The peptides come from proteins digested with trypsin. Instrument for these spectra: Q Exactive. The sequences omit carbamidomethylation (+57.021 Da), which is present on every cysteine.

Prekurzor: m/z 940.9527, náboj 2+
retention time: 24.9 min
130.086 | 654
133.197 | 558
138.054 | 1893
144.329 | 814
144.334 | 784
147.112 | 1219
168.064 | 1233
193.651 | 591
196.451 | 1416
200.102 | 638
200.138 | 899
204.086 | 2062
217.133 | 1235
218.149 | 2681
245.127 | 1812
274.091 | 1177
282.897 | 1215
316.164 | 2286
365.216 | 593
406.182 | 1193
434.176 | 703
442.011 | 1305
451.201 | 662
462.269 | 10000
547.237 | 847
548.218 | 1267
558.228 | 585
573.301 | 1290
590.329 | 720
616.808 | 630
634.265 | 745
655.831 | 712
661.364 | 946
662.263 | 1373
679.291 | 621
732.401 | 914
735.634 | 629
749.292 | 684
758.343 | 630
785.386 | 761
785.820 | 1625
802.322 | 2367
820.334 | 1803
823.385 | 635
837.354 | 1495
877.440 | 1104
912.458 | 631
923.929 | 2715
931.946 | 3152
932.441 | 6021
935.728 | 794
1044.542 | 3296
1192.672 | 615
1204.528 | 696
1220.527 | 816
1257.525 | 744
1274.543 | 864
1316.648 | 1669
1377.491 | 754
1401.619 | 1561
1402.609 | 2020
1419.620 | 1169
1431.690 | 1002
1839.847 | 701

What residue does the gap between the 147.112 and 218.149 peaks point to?
With a residue mass of 71.037, alanine (A) matches the gap of 71.037.

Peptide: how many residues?
A total of 18 residues.

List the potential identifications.
QANHNNSAPNTAAQPFAK [99%]

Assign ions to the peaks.
147.112	y1
218.149	y2
365.216	y3
462.269	y4
590.329	y5
661.364	y6
732.401	y7
1044.542	y10
1316.648	y13
200.102	b2
451.201	b4
679.291	b6
837.354	b8
1220.527	b12
1419.620	b14
130.086	y1-17
200.138	y2-18
573.301	y5-17
434.176	b4-17
547.237	b5-18
548.218	b5-17
662.263	b6-17
749.292	b7-17
820.334	b8-17
1274.543	b13-17
1401.619	b14-18
1402.609	b14-17
931.946	parent-18^2
932.441	parent-17^2
217.133	internal-PF-28
245.127	internal-PF
316.164	internal-PFA

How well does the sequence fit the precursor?
The expected m/z is 940.9535, making the error -0.9 ppm.

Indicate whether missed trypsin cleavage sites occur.
No.

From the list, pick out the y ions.
y1, y2, y3, y4, y5, y6, y7, y10 and y13.

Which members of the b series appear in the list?
b2, b4, b6, b8, b12 and b14.